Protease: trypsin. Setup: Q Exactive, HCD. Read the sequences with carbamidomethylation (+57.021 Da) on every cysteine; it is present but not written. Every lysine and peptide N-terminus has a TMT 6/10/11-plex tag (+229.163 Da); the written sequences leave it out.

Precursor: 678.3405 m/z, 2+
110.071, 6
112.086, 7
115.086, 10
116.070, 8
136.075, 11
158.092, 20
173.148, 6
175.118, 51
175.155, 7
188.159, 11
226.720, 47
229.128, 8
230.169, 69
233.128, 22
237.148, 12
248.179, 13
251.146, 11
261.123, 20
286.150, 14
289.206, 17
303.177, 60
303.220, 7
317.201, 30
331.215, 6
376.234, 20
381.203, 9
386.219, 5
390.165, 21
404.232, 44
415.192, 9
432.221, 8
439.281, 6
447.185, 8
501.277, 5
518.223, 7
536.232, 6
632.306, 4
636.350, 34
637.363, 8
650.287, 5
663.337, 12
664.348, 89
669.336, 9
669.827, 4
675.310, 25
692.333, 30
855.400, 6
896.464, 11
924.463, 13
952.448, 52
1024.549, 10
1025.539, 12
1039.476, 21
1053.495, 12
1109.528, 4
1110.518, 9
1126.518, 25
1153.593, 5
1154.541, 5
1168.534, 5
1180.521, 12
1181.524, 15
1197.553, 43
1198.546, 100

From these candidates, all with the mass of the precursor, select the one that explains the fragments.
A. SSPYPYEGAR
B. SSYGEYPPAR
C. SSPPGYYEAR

Choose A, SSPYPYEGAR. Series b and y, matched ions: 14 for A, 7 for B and 9 for C.

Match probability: 0.99
Assigned peaks:
| m/z | ion |
|---|---|
| 112.086 | imm(R-NH3) |
| 136.075 | imm(Y) |
| 158.092 | y1-NH3 |
| 175.118 | y1 |
| 229.128 | y2-NH3 |
| 230.169 | intact tag |
| 233.128 | PY-CO internal |
| 261.123 | PY internal |
| 286.150 | y3-NH3 |
| 289.206 | a1 |
| 303.177 | y3 |
| 317.201 | b1 |
| 376.234 | a2 |
| 386.219 | b2-H2O |
| 390.165 | PYE internal |
| 404.232 | b2 |
| 415.192 | y4-NH3 |
| 432.221 | y4 |
| 447.185 | PYEG internal |
| 501.277 | b3 |
| 518.223 | PYEGA internal |
| 636.350 | a4 |
| 637.363 | a4 M+1 |
| 650.287 | PYPYE internal |
| 664.348 | b4 |
| 669.336 | precursor-H2O(2+) |
| 669.827 | precursor-NH3(2+) |
| 675.310 | y6-NH3 |
| 692.333 | y6 |
| 855.400 | y7 |
| 896.464 | a6 |
| 924.463 | b6 |
| 952.448 | y8 |
| 1039.476 | y9 |
| 1053.495 | b7 |
| 1110.518 | b8 |